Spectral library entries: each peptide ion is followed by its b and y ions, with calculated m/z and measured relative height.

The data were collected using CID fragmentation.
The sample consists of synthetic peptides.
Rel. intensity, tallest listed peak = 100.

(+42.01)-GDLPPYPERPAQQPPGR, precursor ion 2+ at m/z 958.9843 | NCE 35
426.246,2 <y4>
503.781,3 <y9++>
616.828,2 <y11++>
746.886,2 <y13++>
795.413,13 <y14++>
843.418,9 <b15++>
850.453,4 <y8>
851.955,100 <y15++>
1491.723,2 <b13>
1492.766,1 <y13>

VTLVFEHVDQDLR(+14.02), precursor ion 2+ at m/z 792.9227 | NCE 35
302.219,89 <y2>
314.207,7 <b3>
413.276,5 <b4>
413.727,2 <b7++>
417.246,3 <y3>
448.733,7 <y7++>
513.254,7 <y8++>
545.304,20 <y4>
560.344,4 <b5>
586.788,19 <y9++>
636.323,22 <y10++>
642.317,4 <b11++>
660.331,31 <y5>
689.387,4 <b6>
692.865,14 <y11++>
743.388,13 <y12++>
759.400,29 <y6>
826.446,17 <b7>
896.458,57 <y7>
925.514,21 <b8>
1025.501,32 <y8>
1040.541,22 <b9>
1168.600,4 <b10>
1172.569,50 <y9>
1271.638,6 <y10>
1283.627,100 <b11>
1396.711,7 <b12>

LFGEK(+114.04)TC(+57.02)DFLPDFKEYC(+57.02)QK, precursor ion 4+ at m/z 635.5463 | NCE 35
261.160,4 <b2>
405.522,1 <y9+++>
501.739,10 <y7++>
533.237,2 <b8++>
583.925,4 <y13+++>
598.265,6 <y4>
606.771,1 <b9++>
607.779,18 <y9++>
617.608,4 <y14+++>
663.313,2 <b10++>
664.321,5 <y10++>
689.362,1 <b5>
698.320,8 <y15+++>
727.308,1 <y5>
737.855,3 <y11++>
741.335,2 <y16+++>
755.671,1 <b17+++>
760.342,100 <y17+++>
769.353,4 <b12++>
790.409,1 <b6>
795.369,7 <y12++>
809.365,7 <y18+++>
875.384,4 <y13++>
925.908,3 <y14++>
1065.467,1 <b8>

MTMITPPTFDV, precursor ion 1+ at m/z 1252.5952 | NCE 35
578.282,3 <y5>
675.320,100 <b6>
776.383,23 <y7>
873.421,3 <b8>
889.467,2 <y8>
1020.489,24 <b9>
1135.516,8 <b10>

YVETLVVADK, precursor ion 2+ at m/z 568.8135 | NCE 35
262.140,2 <y2>
263.139,23 <b2>
333.177,7 <y3>
392.182,6 <b3>
432.245,10 <y4>
493.229,4 <b4>
531.314,20 <y5>
606.313,8 <b5>
644.398,7 <y6>
705.382,6 <b6>
745.445,19 <y7>
804.450,4 <b7>
874.488,100 <y8>
875.487,31 <b8>
973.556,2 <y9>
990.514,2 <b9>

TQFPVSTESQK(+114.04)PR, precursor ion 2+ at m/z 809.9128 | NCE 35
230.114,3 <b2>
272.172,9 <y2>
377.182,13 <b3>
514.310,12 <y3>
523.765,2 <y8++>
573.303,5 <b5>
621.826,39 <y10++>
642.368,4 <y4>
660.335,3 <b6>
695.360,100 <y11++>
729.400,15 <y5>
759.389,1 <y12++>
761.383,3 <b7>
858.443,9 <y6>
890.425,3 <b8>
959.490,9 <y7>
977.457,1 <b9>
1046.522,22 <y8>
1105.516,4 <b10>
1145.591,3 <y9>
1242.644,56 <y10>
1347.654,9 <b11>
1389.712,7 <y11>

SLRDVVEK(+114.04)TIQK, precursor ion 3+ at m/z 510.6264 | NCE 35
147.113,4 <y1>
201.123,2 <b2>
275.171,8 <y2>
286.164,3 <b5++>
335.698,6 <b6++>
357.224,7 <b3>
366.224,16 <y5++>
388.255,10 <y3>
400.219,6 <b7++>
430.745,19 <y6++>
472.251,100 <b4>
480.280,15 <y7++>
489.303,42 <y4>
521.288,11 <b8++>
529.814,14 <y8++>
571.320,55 <b5>
587.327,1 <y9++>
628.354,11 <b10++>
665.378,7 <y10++>
670.388,65 <b6>
692.383,32 <b11++>
731.441,26 <y5>
799.431,29 <b7>
860.484,31 <y6>
959.552,1 <y7>
1041.569,2 <b8>

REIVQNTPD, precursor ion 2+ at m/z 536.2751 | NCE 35
231.098,50 <y2>
332.145,4 <y3>
399.235,5 <b3>
421.230,15 <b7++>
446.188,3 <y4>
469.756,7 <b8++>
498.303,12 <b4>
574.247,7 <y5>
626.362,8 <b5>
673.315,3 <y6>
740.405,6 <b6>
841.453,100 <b7>

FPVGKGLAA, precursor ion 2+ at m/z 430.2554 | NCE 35
161.092,2 <y2>
245.128,14 <b2>
308.195,5 <y7++>
344.197,7 <b3>
356.721,100 <y8++>
385.732,25 <b8++>
401.218,1 <b4>
516.314,23 <y6>
529.313,1 <b5>
615.382,43 <y7>
699.419,5 <b7>
712.435,8 <y8>
770.456,4 <b8>

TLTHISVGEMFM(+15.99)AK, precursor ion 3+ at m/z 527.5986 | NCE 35
183.096,2 <y3++>
215.139,11 <b2>
218.150,5 <y2>
227.126,4 <b4++>
256.630,3 <y4++>
283.668,2 <b5++>
316.187,2 <b3>
322.151,16 <y5++>
327.184,6 <b6++>
365.185,13 <y3>
376.719,9 <b7++>
386.672,7 <y6++>
405.229,6 <b8++>
415.183,26 <y7++>
453.246,5 <b4>
464.717,12 <y8++>
469.751,47 <b9++>
508.233,11 <y9++>
512.254,92 <y4>
535.271,9 <b10++>
564.775,4 <y10++>
566.330,5 <b5>
608.805,8 <b11++>
633.305,8 <y11++>
643.294,67 <y5>
653.362,12 <b6>
682.323,14 <b12++>
683.828,100 <y12++>
717.841,8 <b13++>
740.370,6 <y13++>
752.430,29 <b7>
772.337,12 <y6>
809.452,10 <b8>
829.358,30 <y7>
928.427,2 <y8>
938.494,24 <b9>
1015.459,1 <y9>
1069.535,2 <b10>